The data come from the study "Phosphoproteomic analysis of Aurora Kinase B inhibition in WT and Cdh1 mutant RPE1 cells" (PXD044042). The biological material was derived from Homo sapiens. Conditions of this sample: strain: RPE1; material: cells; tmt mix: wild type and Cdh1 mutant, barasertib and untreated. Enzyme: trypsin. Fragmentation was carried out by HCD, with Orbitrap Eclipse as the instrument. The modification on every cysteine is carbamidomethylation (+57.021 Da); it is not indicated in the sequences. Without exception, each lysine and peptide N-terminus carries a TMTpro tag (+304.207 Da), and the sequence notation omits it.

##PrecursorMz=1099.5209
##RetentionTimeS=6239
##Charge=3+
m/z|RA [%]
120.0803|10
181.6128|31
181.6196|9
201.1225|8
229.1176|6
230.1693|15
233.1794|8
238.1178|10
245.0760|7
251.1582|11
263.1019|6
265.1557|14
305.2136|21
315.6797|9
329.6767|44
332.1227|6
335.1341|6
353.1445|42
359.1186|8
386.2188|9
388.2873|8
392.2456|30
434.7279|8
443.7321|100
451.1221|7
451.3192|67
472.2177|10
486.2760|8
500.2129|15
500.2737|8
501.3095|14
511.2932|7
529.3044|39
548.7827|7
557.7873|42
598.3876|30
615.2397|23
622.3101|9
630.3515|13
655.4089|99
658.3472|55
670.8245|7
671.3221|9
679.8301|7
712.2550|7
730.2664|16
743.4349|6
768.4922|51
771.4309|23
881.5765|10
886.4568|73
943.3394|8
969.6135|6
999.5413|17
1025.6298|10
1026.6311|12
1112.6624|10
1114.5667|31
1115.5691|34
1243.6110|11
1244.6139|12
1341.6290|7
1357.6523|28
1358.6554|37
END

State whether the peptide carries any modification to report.
Yes; phosphorylation on S12.

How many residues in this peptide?
Its length is 24 residues.

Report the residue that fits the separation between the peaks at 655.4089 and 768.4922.
The separation is 113.0833, consistent with leucine or isoleucine (L/I) at residue mass 113.0841.

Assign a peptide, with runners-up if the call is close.
SHELDIDENPAS(+79.97)DFDDSGSLLGFK (probable); SHELDIDENPASDFDDS(+79.97)GSLLGFK (unlikely)

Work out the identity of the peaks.
120.08 immonium F
201.12 internal SL
229.12 internal LD
245.08 internal DE
263.10 internal DF
265.16 b2^2+
305.21 tag ion
329.68 b3^2+
359.12 internal DEN
386.22 b4^2+
392.25 b1
434.73 b5-H2O^2+
443.73 b5^2+
451.12 internal PAS(+79.97)D
451.32 y1
500.27 b6^2+
501.31 a2
511.29 b2-H2O
529.30 b2
548.78 b7-H2O^2+
557.79 b7^2+
598.39 y2
622.31 b8^2+
630.35 a3
655.41 y3
658.35 b3
743.43 a4
768.49 y4
771.43 b4
881.58 y5
886.46 b5
999.54 b6
1025.63 y7
1026.63 y7 13C
1112.66 y8
1114.57 b7
1115.57 b7 13C
1243.61 b8
1244.61 b8 13C
1357.65 b9
1358.66 b9 13C

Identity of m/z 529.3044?
That's b2 at m/z 529.3044, in other words the first 2 residues (SH), charge 1+.

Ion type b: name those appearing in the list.
b1, b2, b3, b4, b5, b6, b7, b8 and b9.